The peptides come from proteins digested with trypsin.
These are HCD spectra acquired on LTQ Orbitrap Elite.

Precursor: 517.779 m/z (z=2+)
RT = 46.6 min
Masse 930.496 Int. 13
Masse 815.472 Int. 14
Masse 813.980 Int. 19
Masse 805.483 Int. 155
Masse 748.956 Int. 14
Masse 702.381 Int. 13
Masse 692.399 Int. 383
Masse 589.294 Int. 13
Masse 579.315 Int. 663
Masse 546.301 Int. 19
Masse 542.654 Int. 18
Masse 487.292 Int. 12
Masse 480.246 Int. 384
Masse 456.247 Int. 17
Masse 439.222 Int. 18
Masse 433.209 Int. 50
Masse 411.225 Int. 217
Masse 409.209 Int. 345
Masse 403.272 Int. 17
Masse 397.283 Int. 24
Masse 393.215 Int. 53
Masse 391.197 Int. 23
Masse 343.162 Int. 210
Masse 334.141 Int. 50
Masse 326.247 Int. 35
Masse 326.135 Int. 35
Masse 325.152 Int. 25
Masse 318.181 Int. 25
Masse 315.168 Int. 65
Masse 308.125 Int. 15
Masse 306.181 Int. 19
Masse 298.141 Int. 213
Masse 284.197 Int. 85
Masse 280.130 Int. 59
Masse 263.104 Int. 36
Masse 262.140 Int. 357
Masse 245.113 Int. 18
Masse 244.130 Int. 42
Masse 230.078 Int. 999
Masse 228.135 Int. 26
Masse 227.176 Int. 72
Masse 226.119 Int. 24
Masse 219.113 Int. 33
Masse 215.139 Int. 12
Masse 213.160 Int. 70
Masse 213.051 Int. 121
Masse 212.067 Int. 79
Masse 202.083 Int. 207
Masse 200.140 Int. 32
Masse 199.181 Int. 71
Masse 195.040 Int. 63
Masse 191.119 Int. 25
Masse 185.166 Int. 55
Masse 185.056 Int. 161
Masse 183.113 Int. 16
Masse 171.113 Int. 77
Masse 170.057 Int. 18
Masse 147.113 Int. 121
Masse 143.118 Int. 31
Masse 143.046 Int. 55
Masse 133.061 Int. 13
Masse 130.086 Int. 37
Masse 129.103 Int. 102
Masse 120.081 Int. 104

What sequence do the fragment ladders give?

Taking the precursor at m/z 517.779 with its charge of 2+, we get a neutral mass of 1033.543 Da.

y ladder as read from the C-terminus, with water plus a proton (19.018) as the base:
y1 147.113: +128.095 = K
y2 262.140: +115.027 = D
y3 409.209: +147.069 = F
y4 480.246: +71.037 = A
y5 579.315: +99.069 = V
y6 692.399: +113.084 = L/I
y7 805.483: +113.084 = L/I
Going from the last y ion to the whole peptide (MH+): 229.07 = perhaps D + N (order unknown)

Series: b; read from: N-terminus; start: a proton (1.007):
b2 230.078: +229.071 = perhaps D + N (order unknown)
b3 343.162: +113.084 = L/I
b4 456.247: +113.085 = L/I

Sequence with mass gaps: {229.071}LLVAFDK. Leu and Ile weigh the same, so both are written L.

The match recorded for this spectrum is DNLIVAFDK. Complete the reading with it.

The gap of 229.071 is DN, calculated 229.070.
Total: 1033.544 Da calculated, 1033.543 Da from the precursor.

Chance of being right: 0.99
Assignments:
imm(F): 120.081
y1-H2O: 129.103
y1-NH3: 130.086
internal VA-CO: 143.118
y1: 147.113
internal VA: 171.113
internal IV-CO: 185.166
internal AF-CO: 191.119
internal LI-CO: 199.181
internal NL-CO: 200.140
a2: 202.083
b2-H2O: 212.067
b2-NH3: 213.051
internal IV: 213.160
internal AF: 219.113
internal LI: 227.176
internal NL: 228.135
b2: 230.078
y2-H2O: 244.130
y2-NH3: 245.113
y2: 262.140
internal FD: 263.104
internal IVA: 284.197
a3: 315.168
internal VAF: 318.181
b3-H2O: 325.152
b3-NH3: 326.135
internal LIV: 326.247
internal AFD: 334.141
b3: 343.162
y3-H2O: 391.197
internal LIVA: 397.283
y3: 409.209
internal VAFD: 433.209
b4-NH3: 439.222
b4: 456.247
y4: 480.246
y5: 579.315
y6: 692.399
y7: 805.483